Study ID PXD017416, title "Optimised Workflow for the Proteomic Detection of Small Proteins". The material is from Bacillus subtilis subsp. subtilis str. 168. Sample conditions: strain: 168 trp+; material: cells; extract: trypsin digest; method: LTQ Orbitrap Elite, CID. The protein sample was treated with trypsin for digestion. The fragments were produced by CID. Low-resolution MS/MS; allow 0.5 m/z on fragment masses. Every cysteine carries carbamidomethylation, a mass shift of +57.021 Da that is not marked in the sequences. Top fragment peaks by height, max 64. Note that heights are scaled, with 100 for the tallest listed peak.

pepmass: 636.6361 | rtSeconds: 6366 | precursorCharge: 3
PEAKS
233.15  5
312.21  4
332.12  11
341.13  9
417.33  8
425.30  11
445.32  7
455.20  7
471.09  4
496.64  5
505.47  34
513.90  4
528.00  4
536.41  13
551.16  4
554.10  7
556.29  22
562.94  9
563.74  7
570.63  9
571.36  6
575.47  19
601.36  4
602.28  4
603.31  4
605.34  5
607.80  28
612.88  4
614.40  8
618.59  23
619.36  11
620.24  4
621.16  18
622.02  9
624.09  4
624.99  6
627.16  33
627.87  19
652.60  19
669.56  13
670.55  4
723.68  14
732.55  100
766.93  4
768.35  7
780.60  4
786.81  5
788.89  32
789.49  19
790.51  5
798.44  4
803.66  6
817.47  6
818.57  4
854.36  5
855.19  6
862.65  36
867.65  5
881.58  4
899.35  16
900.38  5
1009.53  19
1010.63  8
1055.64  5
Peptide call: SPFICYMPNELMIHR (very high, 99%)
Chemical formula: C85H130N22O22S3
Calculated monoisotopic mass: 1906.8892 Da
Precursor mass error: -1.4 ppm
Matched intensity: 56%
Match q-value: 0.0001
From protein: Uncharacterized protein YqeH (yqeH, P54453)
Precursor neutral mass: 1906.886 Da
Residues the ladder does not order: P8-N9, H14-R15
Fragment matches: 312.21: y2 +HR, 425.30: y3 +I, 556.29: y4 +M, 669.56: y5 +L, 798.44: y6 +E, 1009.53: y8 +PN, 505.47: y8^2, 570.63: y9^2 +M, 652.60: y10^2 +Y, 732.55: y11^2 +C, 788.89: y12^2 +I, 862.65: y13^2 +F, 575.47: y13^3, 607.80: y14^3 +P, 332.12: b3 +SPF, 445.32: b4 +I, 605.34: b5 +C, 768.35: b6 +Y, 899.35: b7 +M, 417.33: a4, 670.55: y5+i, 900.38: b7+i, 1010.63: y8+i